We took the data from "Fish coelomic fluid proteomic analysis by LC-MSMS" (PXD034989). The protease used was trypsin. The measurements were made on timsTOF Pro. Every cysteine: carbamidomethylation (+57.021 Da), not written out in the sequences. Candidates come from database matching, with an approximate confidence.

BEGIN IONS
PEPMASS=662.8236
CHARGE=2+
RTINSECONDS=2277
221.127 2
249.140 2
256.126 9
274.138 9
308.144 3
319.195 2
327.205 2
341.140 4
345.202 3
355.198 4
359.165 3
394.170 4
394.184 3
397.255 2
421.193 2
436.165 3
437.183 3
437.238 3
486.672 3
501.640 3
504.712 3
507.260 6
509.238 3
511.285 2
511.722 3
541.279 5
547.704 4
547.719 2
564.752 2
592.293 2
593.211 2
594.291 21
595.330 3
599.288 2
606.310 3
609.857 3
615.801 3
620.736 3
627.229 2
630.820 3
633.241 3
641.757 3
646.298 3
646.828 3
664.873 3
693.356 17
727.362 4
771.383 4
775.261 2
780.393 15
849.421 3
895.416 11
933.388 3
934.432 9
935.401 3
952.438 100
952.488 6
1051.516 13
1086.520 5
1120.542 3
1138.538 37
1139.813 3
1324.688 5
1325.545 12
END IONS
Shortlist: {"WSRHSGSPGPEK": "90%"}
Modifications: none
Elemental formula: C57H85N19O18
Precursor error: +0.5 ppm
Bond coverage: 4 of 11
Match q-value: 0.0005
Protein: Vacuolar protein sorting-associated protein 13B (EOD39_4193, A0A444UJA6)
Residues the ladder does not order: R3-P8, P10-K12
Explained peaks: 355.198 y_3-H2O, 895.416 b_8, 934.432 b_9-H2O, 935.401 b_9-NH3, 952.438 b_9, 1051.516 y_10, 1120.542 y_11-H2O, 1138.538 y_11